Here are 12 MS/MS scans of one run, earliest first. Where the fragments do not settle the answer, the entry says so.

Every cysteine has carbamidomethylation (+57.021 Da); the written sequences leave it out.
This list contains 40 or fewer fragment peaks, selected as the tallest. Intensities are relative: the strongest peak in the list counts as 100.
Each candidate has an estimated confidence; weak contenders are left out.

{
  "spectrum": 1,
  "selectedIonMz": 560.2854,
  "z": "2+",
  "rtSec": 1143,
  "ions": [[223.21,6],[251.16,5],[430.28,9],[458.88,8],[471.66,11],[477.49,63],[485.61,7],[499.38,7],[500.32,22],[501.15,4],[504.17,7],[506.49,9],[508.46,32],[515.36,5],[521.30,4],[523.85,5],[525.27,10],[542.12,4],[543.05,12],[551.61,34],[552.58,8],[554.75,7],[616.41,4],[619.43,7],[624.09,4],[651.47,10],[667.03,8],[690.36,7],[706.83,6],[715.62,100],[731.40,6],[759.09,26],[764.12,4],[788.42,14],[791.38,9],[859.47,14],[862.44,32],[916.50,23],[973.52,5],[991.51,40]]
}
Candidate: KEATADTVER - good, 95%
Explained intensity: 29%; Backbone bonds with an ion: 6 of 9; Measured neutral mass: 1118.556 Da
Fragment ions: 251.16 -> b5^2 | 430.28 -> b4 | 504.17 -> y4 | 551.61 -> precursor-H2O^2 | 616.41 -> b6 | 619.43 -> y5 | 690.36 -> y6 | 788.42 -> a8 | 791.38 -> y7 | 862.44 -> y8 | 973.52 -> y9-H2O | 991.51 -> y9

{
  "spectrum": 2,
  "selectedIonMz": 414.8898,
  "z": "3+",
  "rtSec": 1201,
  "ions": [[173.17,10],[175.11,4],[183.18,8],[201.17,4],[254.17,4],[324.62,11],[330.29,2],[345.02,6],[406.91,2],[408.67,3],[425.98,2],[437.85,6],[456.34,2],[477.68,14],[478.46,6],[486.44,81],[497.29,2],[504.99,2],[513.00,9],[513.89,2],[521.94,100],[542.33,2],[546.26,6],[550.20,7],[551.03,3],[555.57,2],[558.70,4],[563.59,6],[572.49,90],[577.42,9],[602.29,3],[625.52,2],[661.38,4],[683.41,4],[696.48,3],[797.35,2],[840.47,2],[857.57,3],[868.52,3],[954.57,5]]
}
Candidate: VTAPGRDGAAATR - firm, 98%
Explained intensity: 80%; Backbone bonds with an ion: 7 of 12; Measured neutral mass: 1241.648 Da
Fragment ions: 173.17 -> a2 | 175.11 -> y1 | 183.18 -> b2-H2O | 201.17 -> b2 | 254.17 -> b3-H2O | 324.62 -> y10^3 | 437.85 -> y9^2 | 477.68 -> y10-H2O^2 or y10-NH3^2 | 486.44 -> y10^2 | 513.00 -> y11-H2O^2 | 521.94 -> y11^2 | 546.26 -> y6 | 572.49 -> y12^2 | 661.38 -> y7

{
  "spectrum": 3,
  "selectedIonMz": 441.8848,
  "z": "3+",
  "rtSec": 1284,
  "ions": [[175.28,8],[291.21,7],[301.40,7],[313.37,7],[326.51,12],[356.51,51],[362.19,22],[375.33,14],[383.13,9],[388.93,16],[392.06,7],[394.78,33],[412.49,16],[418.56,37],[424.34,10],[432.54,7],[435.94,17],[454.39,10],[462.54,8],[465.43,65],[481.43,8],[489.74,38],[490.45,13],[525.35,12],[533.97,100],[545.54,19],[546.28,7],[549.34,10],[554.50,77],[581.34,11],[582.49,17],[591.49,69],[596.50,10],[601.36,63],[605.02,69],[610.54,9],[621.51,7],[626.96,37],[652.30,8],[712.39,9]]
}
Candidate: AADHGRDPESLR - firm, 98%
Explained intensity: 57%; Backbone bonds with an ion: 7 of 11; Measured neutral mass: 1322.633 Da
Fragment ions: 175.28 -> y1 | 301.40 -> y5^2 | 356.51 -> y9^3 | 362.19 -> b7^2 | 375.33 -> y3 | 394.78 -> y10^3 | 418.56 -> y11^3 | 435.94 -> precursor-H2O^3 | 465.43 -> y8^2 | 533.97 -> y9^2 | 582.49 -> y10-H2O^2 | 591.49 -> y10^2 | 601.36 -> y5 | 626.96 -> y11^2

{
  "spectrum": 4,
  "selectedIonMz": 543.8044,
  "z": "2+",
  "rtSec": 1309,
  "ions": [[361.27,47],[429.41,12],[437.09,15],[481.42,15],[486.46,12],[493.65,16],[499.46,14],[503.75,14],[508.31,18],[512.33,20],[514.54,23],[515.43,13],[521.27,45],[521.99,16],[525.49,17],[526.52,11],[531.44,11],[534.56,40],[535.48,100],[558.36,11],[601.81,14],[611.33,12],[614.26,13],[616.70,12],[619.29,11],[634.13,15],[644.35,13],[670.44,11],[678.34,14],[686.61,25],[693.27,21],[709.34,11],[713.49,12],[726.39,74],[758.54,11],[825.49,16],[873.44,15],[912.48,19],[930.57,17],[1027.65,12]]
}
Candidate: RIQNVDVSR - good, 95%
Explained intensity: 33%; Backbone bonds with an ion: 6 of 8; Measured neutral mass: 1085.594 Da
Fragment ions: 361.27 -> y3 | 512.33 -> b4 | 534.56 -> precursor-H2O^2 | 558.36 -> y5-NH3 | 611.33 -> b5 | 709.34 -> b6-NH3 | 726.39 -> b6 | 825.49 -> b7 | 912.48 -> b8 | 930.57 -> y8

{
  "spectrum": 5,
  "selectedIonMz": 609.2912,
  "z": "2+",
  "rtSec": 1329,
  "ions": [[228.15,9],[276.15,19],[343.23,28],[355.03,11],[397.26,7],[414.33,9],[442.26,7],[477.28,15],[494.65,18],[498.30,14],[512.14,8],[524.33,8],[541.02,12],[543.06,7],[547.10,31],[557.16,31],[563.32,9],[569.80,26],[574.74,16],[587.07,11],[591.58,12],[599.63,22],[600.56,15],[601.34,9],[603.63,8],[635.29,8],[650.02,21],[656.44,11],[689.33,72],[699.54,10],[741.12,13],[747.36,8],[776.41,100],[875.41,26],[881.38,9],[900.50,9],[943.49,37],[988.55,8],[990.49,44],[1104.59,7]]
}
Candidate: LNDVSPDGASSR - firm, 98%
Explained intensity: 44%; Backbone bonds with an ion: 6 of 11; Measured neutral mass: 1216.568 Da
Fragment ions: 228.15 -> b2 | 343.23 -> b3 | 414.33 -> a4 | 442.26 -> b4 | 477.28 -> y5 | 512.14 -> b5-NH3 | 689.33 -> y7 | 776.41 -> y8 | 875.41 -> y9 | 990.49 -> y10 | 1104.59 -> y11

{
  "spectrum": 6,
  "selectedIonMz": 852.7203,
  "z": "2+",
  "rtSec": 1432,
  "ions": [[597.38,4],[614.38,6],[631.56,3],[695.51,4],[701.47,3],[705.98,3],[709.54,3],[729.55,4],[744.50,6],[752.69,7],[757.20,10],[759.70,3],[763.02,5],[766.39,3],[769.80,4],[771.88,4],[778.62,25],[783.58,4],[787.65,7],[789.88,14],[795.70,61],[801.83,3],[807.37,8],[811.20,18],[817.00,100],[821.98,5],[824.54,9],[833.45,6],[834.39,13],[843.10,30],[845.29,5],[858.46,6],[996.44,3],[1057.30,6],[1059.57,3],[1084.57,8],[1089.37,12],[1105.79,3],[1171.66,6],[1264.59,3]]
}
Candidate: no confident match
Measured neutral mass: 1703.426 Da

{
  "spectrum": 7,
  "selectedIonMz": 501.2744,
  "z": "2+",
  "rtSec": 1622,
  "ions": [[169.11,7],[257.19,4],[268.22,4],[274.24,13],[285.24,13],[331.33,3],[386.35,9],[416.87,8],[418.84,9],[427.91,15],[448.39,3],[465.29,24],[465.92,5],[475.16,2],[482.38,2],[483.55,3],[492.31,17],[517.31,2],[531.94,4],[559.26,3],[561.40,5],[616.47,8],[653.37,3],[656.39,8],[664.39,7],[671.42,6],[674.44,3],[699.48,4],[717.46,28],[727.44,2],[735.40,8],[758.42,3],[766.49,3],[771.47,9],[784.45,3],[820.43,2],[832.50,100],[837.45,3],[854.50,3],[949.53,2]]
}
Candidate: FHTGLDIAK - firm, 99%
Explained intensity: 36%; Backbone bonds with an ion: 5 of 8; Measured neutral mass: 1000.534 Da
Fragment ions: 257.19 -> a2 | 268.22 -> b2-NH3 | 285.24 -> b2 | 331.33 -> y3 | 386.35 -> b3 | 418.84 -> y8-H2O^2 | 427.91 -> y8^2 | 492.31 -> precursor-H2O^2 | 616.47 -> y6 | 653.37 -> b6-H2O | 671.42 -> b6 | 699.48 -> y7-H2O | 717.46 -> y7 | 766.49 -> b7-H2O | 784.45 -> b7 | 854.50 -> y8

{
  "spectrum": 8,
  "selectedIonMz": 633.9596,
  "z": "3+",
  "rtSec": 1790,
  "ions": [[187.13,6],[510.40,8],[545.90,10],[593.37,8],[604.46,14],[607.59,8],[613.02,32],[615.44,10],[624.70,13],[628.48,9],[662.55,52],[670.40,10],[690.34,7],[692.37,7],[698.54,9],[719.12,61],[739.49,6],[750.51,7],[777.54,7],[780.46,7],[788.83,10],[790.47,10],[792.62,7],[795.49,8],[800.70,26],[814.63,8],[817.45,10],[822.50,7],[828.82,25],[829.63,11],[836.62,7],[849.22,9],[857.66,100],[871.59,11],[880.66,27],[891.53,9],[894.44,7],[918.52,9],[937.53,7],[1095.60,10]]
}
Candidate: GEGGYLVNGEGERFMER - good, 90%
Explained intensity: 50%; Backbone bonds with an ion: 6 of 16; Measured neutral mass: 1898.857 Da
Fragment ions: 187.13 -> b2 | 613.02 -> y10^2 | 662.55 -> y11^2 | 719.12 -> y12^2 | 800.70 -> y13^2 | 828.82 -> y14^2 | 857.66 -> y15^2

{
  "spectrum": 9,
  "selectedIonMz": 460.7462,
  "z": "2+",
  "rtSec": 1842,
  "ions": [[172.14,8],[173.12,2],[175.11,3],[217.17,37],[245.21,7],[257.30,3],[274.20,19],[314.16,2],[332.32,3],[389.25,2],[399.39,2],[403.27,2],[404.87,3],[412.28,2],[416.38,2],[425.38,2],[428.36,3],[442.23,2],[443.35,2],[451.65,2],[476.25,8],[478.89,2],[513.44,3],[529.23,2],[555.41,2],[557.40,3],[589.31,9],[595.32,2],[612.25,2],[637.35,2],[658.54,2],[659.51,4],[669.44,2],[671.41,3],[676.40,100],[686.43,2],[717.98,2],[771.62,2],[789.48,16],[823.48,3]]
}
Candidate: MISLSDVR - firm, 99%
Explained intensity: 74%; Backbone bonds with an ion: 7 of 7; Measured neutral mass: 919.478 Da
Fragment ions: 175.11 -> y1 | 217.17 -> a2 | 245.21 -> b2 | 274.20 -> y2 | 314.16 -> b3-H2O | 332.32 -> b3 | 389.25 -> y3 | 476.25 -> y4 | 589.31 -> y5 | 676.40 -> y6 | 789.48 -> y7

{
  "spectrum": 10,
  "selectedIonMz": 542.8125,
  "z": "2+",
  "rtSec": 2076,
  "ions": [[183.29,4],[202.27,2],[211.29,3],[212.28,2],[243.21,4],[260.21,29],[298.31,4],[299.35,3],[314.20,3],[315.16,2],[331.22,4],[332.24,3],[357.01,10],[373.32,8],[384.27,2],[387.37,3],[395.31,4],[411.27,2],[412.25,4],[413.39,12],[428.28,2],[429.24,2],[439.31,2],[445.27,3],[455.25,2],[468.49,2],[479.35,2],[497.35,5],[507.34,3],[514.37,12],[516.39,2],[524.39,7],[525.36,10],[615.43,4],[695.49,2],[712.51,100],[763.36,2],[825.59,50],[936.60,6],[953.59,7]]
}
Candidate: MQLPVEIVR - firm, 98%
Explained intensity: 71%; Backbone bonds with an ion: 6 of 8; Measured neutral mass: 1083.610 Da
Fragment ions: 243.21 -> b2-NH3 | 260.21 -> b2 | 357.01 -> y6^2 | 373.32 -> b3 | 387.37 -> y3 | 413.39 -> y7^2 | 516.39 -> y4 | 615.43 -> y5 | 695.49 -> y6-NH3 | 712.51 -> y6 | 825.59 -> y7 | 936.60 -> y8-NH3 | 953.59 -> y8

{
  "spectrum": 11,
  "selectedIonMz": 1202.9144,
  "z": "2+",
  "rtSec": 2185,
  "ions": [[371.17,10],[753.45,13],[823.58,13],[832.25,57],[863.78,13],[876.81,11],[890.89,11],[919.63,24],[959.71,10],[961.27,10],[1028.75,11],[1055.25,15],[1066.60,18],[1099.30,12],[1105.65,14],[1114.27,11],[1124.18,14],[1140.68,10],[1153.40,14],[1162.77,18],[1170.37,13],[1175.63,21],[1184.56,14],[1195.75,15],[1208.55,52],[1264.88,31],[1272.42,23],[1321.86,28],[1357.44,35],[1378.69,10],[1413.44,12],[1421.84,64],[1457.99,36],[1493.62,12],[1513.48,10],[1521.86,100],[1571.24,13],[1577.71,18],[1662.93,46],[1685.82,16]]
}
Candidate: not identified
Measured neutral mass: 2403.814 Da

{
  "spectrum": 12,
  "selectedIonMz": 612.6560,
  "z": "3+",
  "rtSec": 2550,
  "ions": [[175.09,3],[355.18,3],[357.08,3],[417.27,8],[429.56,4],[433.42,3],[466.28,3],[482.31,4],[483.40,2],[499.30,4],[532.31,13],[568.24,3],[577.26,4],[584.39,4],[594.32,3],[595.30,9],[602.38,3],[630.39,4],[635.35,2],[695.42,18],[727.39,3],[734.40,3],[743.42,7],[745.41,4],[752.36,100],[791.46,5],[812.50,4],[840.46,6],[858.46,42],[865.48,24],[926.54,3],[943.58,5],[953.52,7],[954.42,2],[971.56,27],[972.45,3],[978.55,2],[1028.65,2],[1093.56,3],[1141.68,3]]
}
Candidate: unassigned
Measured neutral mass: 1834.946 Da

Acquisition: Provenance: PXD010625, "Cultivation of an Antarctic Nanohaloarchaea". Conditions of this sample: run type: fraction series; organism: Candidatus Nanohaloarchaeum antarcticus with Halorubrum lacusprofundi (enrichment co-culture); material: cells (whole cell protein extract); extract: SDS-PAGE gel slice, in-gel trypsin digest; fraction: gel slice 52-95 kDa. Protease used: trypsin. Instrument = Orbitrap Fusion Lumos. The fragment scans are low resolution (about ±0.5 m/z).